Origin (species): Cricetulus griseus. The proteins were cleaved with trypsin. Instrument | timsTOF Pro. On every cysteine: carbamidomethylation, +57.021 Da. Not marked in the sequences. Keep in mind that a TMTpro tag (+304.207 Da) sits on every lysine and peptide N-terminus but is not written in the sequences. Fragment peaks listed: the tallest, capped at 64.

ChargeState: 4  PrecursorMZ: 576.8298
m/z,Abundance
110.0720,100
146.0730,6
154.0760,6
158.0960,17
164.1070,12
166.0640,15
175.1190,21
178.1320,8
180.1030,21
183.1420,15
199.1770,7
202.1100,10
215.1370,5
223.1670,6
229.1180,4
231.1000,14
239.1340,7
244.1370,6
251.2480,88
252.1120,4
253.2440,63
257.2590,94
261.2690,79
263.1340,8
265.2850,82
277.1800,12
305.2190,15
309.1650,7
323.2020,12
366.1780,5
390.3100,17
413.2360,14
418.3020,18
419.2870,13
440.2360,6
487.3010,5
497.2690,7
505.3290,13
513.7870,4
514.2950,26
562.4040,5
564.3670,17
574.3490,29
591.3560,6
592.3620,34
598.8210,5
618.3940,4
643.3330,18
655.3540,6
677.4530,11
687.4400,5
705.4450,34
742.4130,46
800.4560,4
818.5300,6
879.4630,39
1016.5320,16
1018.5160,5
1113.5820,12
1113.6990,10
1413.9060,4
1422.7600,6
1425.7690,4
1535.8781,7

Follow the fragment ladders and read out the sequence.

The precursor, m/z 576.8298 with charge state 4+, has neutral mass 2303.290 Da.

Series: y; read from: C-terminus; start: water plus a proton (19.018):
y1 175.1190: +156.1012 = R
y ion 514.2950: +339.1760 = a gap, not read here
y ion 643.3330: +129.0380 = E
y ion 742.4130: +99.0800 = V
y ion 879.4630: +137.0500 = H
y ion 1016.5320: +137.0690 = H
y ion 1113.5820: +97.0500 = P
Between the last y ion and the whole peptide (MH+): 1190.72 = a gap, not read here

b ladder from the N-terminus, baseline proton = 1.007:
b1 418.3020: +417.2947 = L/I with the terminal +304.21
b2 505.3290: +87.0270 = S
b3 592.3620: +87.0330 = S
b4 705.4450: +113.0830 = L/I
b5 818.5300: +113.0850 = L/I

Between the cleavages of b 818.5300 and y 1113.5820, by the precursor mass: 373.19 = a gap, not read here

The steps fix LSSLL<gap 373.19>PHHVE<gap 339.1760>R, where a mass stands for residues that they leave open. Any L could be I.

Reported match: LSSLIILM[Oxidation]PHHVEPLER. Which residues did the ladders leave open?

Gap 373.19 -> ILM[Oxidation] (373.204)
Gap 339.1760 -> PLE (339.179)
The whole peptide comes to 2303.300 Da, against 2303.290 measured.

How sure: 99%
Peaks accounted for: 110.0720 imm H, 175.1190 y1, 366.1780 int. HVE, 390.3100 a1, 418.3020 b1, 440.2360 y7++, 497.2690 y4-NH3, 505.3290 b2, 514.2950 y4, 564.3670 a3, 574.3490 b3-H2O, 592.3620 b3, 643.3330 y5, 677.4530 a4, 687.4400 b4-H2O, 705.4450 b4, 742.4130 y6, 818.5300 b5, 879.4630 y7, 1016.5320 y8, 1113.5820 y9, 1535.8781 y13-CH4SO